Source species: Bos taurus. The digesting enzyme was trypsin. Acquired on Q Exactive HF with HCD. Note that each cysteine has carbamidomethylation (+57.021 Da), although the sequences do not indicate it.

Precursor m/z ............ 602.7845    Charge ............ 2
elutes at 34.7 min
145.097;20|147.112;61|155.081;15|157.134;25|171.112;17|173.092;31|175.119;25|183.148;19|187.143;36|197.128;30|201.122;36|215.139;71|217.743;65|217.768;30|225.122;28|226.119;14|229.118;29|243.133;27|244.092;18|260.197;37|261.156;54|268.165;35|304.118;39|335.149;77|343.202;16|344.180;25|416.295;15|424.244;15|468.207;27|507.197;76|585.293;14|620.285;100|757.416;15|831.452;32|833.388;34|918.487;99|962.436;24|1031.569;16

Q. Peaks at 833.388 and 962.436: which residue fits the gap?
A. The residue mass of glutamate (E) is 129.043, which matches the gap of 129.048.

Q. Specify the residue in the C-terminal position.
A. Arginine (R)

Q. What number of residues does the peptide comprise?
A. 10 residues in total.

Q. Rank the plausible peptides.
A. ELENVIGDCR
Conf.: high
Runners-up: none

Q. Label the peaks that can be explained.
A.
175.119 → y1
215.139 → a2
225.122 → b2-H2O
243.133 → b2
335.149 → y2
344.180 → a3
468.207 → b4-H2O
507.197 → y4
585.293 → b5
620.285 → y5
833.388 → y7
962.436 → y8

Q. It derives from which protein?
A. Arsenite methyltransferase (AS3MT, A0A3Q1N140), residues 242 to 251.